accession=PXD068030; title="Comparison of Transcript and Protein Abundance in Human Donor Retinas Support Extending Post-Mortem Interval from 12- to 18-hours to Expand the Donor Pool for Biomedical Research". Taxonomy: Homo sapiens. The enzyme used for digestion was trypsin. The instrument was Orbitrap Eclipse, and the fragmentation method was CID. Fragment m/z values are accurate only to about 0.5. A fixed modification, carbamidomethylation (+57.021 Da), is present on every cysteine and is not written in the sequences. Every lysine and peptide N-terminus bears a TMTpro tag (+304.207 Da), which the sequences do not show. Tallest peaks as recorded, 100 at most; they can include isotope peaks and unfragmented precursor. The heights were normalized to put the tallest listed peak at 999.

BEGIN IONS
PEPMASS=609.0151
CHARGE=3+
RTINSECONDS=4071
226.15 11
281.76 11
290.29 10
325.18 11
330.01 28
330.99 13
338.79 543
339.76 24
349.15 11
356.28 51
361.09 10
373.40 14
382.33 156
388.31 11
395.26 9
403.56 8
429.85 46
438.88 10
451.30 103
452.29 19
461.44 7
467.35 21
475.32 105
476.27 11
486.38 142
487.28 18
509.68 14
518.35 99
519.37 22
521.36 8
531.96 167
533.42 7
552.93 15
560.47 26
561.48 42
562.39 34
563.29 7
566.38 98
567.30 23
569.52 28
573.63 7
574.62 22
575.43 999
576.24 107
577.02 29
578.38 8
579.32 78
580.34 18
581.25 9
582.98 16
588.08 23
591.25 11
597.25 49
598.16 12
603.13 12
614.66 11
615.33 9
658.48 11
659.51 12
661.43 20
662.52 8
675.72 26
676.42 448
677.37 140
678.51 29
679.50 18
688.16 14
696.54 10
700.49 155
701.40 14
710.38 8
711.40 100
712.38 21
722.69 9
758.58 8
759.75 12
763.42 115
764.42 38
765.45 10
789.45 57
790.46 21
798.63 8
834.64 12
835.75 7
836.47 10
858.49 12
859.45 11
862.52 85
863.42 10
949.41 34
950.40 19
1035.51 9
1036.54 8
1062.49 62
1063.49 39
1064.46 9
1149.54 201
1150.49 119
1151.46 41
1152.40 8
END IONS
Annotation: 338.79 -> y3(2+), 382.33 -> y4(2+), 429.85 -> y5-H2O(2+), 451.30 -> y1, 452.29 -> y1+i, 475.32 -> b2, 476.27 -> b2+i, 531.96 -> b6(2+), 566.38 -> b7-H2O(2+), 575.43 -> b7(2+), 579.32 -> y2, 580.34 -> y2+i, 661.43 -> b3, 662.52 -> b3+i, 676.42 -> y3, 677.37 -> y3+i, 763.42 -> y4, 764.42 -> y4+i, 789.45 -> b4, 790.46 -> b4+i, 949.41 -> b5, 950.40 -> b5+i, 1062.49 -> b6, 1063.49 -> b6+i, 1149.54 -> b7, 1150.49 -> b7+i
Peptide call: GIWQCLSPQK (confidence 0.99)
Mods: only the fixed ones; Calculated mass: 1824.0213 Da; Precursor mass error: +1.2 ppm; Bonds covered: 8 of 9; Neutral mass: 1824.023 Da; Order not fixed by the main ion series: G1-I2